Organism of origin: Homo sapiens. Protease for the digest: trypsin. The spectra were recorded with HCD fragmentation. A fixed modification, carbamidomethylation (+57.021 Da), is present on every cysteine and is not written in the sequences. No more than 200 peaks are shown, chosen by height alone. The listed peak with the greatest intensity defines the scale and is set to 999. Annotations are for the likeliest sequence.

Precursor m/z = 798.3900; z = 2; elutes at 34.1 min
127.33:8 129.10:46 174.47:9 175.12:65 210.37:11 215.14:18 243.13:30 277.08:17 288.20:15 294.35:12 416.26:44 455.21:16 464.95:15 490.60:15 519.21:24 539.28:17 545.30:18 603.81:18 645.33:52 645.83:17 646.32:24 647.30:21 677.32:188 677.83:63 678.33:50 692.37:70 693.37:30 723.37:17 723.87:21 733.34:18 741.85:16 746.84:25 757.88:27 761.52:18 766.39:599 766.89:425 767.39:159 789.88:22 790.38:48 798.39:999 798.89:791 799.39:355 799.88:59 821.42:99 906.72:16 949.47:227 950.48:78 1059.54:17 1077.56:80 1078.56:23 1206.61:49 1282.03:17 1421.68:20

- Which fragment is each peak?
  175.12 y1 +R
288.20 y2 +L
416.26 y3 +Q
545.30 y4 +E
692.37 y5 +F
821.42 y6 +E
949.47 y7 +Q
1077.56 y8 +K
539.28 y8^2+
1206.61 y9 +E
603.81 y9^2+
677.32 y10^2+ +M(+15.99)
741.85 y11^2+ +E
243.13 b2 +LE
519.21 b4 +M(+15.99)E
647.30 b5 +K
1421.68 b11
1059.54 y8-H2O
455.21 b4-CH4SO
215.14 a2
766.39 precursor-CH4SO^2+
789.88 precursor-NH3^2+
798.39 precursor^2+
277.08 EM(+15.99) internal
677.83 y10^2+ isotope
678.33 y10^2+ 2nd isotope
766.89 precursor-CH4SO^2+ isotope
767.39 precursor-CH4SO^2+ 2nd isotope
798.89 precursor^2+ isotope
799.39 precursor^2+ 2nd isotope
950.48 y7 isotope
1078.56 y8 isotope

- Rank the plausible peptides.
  {"LEM(+15.99)EKQEFEQLR": 0.99}